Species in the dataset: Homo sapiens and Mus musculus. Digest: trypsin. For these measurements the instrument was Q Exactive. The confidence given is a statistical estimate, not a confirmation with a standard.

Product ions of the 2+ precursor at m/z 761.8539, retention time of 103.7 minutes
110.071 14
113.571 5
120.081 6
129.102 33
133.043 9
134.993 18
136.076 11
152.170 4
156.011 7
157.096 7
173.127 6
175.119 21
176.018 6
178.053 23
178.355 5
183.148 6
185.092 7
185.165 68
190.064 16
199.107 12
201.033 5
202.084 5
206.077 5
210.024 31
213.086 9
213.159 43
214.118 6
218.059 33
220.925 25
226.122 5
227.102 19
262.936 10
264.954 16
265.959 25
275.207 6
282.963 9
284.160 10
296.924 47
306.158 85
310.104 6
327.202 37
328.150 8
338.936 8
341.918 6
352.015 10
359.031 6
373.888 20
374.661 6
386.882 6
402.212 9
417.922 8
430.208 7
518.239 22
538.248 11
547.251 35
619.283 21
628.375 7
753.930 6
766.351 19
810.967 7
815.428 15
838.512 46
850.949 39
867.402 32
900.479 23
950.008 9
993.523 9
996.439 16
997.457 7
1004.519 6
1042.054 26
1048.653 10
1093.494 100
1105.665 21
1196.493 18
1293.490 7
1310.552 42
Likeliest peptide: LVNCPETFTPDMR
ID confidence: 0.99
Modified residues: none | Monoisotopic mass: 1521.6956 Da | Precursor error: -1.5 ppm | Explained intensity: 51% | Cleavages seen: 10 of 12 | Protein match: Pyruvate dehydrogenase phosphatase regulatory subunit, mitochondrial (PDPR, Q8NCN5) | Species: Homo sapiens | Neutral mass: 1521.693 Da
Peak assignments:
m/z 120.081: F immonium
m/z 175.119: y1
m/z 185.092: PD-CO internal
m/z 185.165: a2
m/z 190.064: NC-CO internal
m/z 199.107: TP internal
m/z 213.086: PD internal
m/z 213.159: b2
m/z 214.118: VN internal
m/z 218.059: NC internal
m/z 227.102: PE internal
m/z 306.158: y2
m/z 327.202: b3
m/z 328.150: PET internal
m/z 402.212: a4
m/z 430.208: b4
m/z 518.239: y4
m/z 538.248: y9-H2O(2+)
m/z 547.251: y9(2+)
m/z 619.283: y5
m/z 766.351: y6
m/z 867.402: y7
m/z 996.439: y8
m/z 1093.494: y9
m/z 1196.493: y10
m/z 1310.552: y11